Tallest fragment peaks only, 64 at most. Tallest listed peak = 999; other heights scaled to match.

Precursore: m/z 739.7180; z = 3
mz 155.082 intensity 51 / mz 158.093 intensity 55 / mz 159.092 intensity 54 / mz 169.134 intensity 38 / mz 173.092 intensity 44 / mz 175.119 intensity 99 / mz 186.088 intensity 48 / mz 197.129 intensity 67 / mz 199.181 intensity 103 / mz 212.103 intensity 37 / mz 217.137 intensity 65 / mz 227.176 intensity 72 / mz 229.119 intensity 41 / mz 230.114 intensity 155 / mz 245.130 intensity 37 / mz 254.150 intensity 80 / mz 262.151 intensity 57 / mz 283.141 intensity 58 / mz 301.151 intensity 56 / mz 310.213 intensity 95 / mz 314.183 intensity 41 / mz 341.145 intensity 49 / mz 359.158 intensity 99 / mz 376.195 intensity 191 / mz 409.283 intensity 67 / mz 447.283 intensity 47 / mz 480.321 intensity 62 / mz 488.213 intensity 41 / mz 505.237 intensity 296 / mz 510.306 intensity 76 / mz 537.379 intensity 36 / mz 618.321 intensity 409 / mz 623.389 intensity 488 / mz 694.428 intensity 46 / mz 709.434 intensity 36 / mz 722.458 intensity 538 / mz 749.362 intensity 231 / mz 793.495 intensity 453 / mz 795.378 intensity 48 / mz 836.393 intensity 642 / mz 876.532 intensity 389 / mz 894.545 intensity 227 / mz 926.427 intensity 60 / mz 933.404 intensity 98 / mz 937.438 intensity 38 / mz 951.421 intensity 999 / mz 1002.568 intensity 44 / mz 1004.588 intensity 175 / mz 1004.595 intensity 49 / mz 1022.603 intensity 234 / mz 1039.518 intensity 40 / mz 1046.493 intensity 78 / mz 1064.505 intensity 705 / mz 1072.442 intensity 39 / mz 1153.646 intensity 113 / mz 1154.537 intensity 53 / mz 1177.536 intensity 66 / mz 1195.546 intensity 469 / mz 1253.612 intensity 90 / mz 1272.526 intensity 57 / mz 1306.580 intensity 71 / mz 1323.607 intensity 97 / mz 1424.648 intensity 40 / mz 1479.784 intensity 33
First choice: NAKPVIVATQMLDSMIENSR (0.99)
Precursor mass error: +1.3 ppm
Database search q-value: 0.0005
Protein: Pyruvate kinase (pyk2, A0ABY3Z8J8)
Taxon: Streptomyces rimosus
Neutral mass: 2216.132 Da
Order taken from the database: N1-A2, P4-V5
What each peak is: 951.421 y8 | 1064.505 y9 | 836.393 y7 | 722.458 b7 | 623.389 b6 | 1195.546 y10 | 793.495 b8 | 618.321 y5 | 876.532 b9-H2O | 505.237 y4 | 1022.603 b10 | 749.362 y6 | 894.545 b9 | 376.195 y3 | 1004.588 b10-H2O | 230.114 int TQ | 1153.646 b11 | 175.119 y1 | 933.404 y8-H2O | 1323.607 y11 | 310.213 int PVI | 1046.493 y9-H2O | 510.306 b5 | 1306.580 y11-NH3 | 197.129 int PV | 409.283 int PVIV | 1177.536 y10-H2O | 217.137 int ML-CO | 480.321 int PVIVA | 262.151 y2 | 301.151 y5-NH3++ | 158.093 a2 | 155.082 int AT-H2O | 186.088 b2 | 173.092 int AT | 314.183 b3 | 488.213 y4-NH3 | 229.119 int LD | 1424.648 y12 | 169.134 int PV-CO | 245.130 int ML | 212.103 int TQ-H2O

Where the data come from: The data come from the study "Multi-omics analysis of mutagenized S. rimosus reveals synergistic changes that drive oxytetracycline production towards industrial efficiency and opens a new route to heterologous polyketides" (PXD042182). The sample originates from Streptomyces rimosus subsp. rimosus. Experimental condition: material: cells. The protein sample was treated with trypsin for digestion. The instrument in this experiment was Q Exactive HF. Processing: isotope clusters collapsed and converted to charge 1; other peaks left as measured.